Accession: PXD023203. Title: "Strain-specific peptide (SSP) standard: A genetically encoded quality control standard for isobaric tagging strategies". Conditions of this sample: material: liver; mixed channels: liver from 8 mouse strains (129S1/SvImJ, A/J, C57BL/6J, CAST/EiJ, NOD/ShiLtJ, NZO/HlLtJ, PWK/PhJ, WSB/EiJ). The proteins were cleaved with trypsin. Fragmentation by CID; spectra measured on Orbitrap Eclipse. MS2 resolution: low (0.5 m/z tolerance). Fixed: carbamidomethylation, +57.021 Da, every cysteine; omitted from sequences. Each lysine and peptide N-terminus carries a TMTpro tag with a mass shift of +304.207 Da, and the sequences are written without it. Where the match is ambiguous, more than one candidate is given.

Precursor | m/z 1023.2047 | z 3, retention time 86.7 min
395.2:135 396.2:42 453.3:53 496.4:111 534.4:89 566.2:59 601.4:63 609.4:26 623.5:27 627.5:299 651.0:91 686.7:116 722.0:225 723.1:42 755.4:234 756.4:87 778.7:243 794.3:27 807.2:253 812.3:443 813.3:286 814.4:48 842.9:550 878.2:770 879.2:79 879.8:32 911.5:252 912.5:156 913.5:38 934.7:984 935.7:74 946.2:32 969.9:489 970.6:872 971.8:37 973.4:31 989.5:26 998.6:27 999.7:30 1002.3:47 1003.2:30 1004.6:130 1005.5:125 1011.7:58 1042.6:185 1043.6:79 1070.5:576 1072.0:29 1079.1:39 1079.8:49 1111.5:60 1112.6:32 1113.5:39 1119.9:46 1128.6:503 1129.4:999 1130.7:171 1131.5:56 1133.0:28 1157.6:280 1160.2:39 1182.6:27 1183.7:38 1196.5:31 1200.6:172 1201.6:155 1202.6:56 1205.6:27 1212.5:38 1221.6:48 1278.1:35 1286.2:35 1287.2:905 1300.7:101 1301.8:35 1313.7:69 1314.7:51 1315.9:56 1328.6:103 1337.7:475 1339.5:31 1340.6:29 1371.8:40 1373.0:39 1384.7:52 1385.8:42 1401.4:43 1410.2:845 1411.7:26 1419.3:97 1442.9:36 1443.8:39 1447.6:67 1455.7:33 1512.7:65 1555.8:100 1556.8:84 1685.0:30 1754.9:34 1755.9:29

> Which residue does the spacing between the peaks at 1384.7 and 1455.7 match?
Gap 71.0: alanine (A), residue mass 71.0.

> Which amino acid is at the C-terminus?
Arginine (R)

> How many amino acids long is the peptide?
It contains 31 residues.

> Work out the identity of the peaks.
395.2 = y3, 496.4 = y4, 627.5 = y5, 755.4 = y6, 812.3 = y7, 911.5 = y8, 1042.6 = y9, 1129.4 = y10, 1200.6 = y11, 1313.7 = y12, 1384.7 = y13, 1455.7 = y14, 1512.7 = y15, 534.4 = b3, 1130.7 = b11, 1300.7 = b13, 651.0 = b13 2+, 1371.8 = b14, 686.7 = b14 2+, 1442.9 = b15, 722.0 = b15 2+, 1555.8 = b16, 778.7 = b16 2+, 807.2 = b17 2+, 842.9 = b18 2+, 1754.9 = b19, 878.2 = b19 2+, 934.7 = b20 2+, 1079.1 = b23 2+, 1128.6 = b24 2+, 1157.6 = b25 2+, 1287.2 = b27 2+, 609.4 = y5-H2O, 794.3 = y7-H2O, 1111.5 = y10-H2O, 1004.6 = b22-H2O 2+, 969.9 = y20 2+ or b21 2+, 1328.6 = b28-H2O 2+ or b28-NH3 2+, 396.2 = y3 isotope, 756.4 = y6 isotope, 813.3 = y7 isotope, 912.5 = y8 isotope, 1043.6 = y9 isotope, 1131.5 = b11 isotope, 1301.8 = b13 isotope, 1314.7 = y12 isotope, 1373.0 = b14 isotope, 1385.8 = y13 isotope, 1443.8 = b15 isotope, 1556.8 = b16 isotope, 1755.9 = b19 isotope

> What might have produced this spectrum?
SAAPGGGSVAAAVAALGAALASMVGQMTYGR
Chance of being right: 0.99
Alternatives: none in contention

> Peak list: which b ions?
b3, b11, b13, b14, b15, b16, b17, b18, b19, b20, b23, b24, b25 and b27.

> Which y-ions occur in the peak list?
y3, y4, y5, y6, y7, y8, y9, y10, y11, y12, y13, y14 and y15.

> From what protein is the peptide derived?
Formimidoyltransferase-cyclodeaminase (Ftcd, Q91XD4), residues 351 to 381.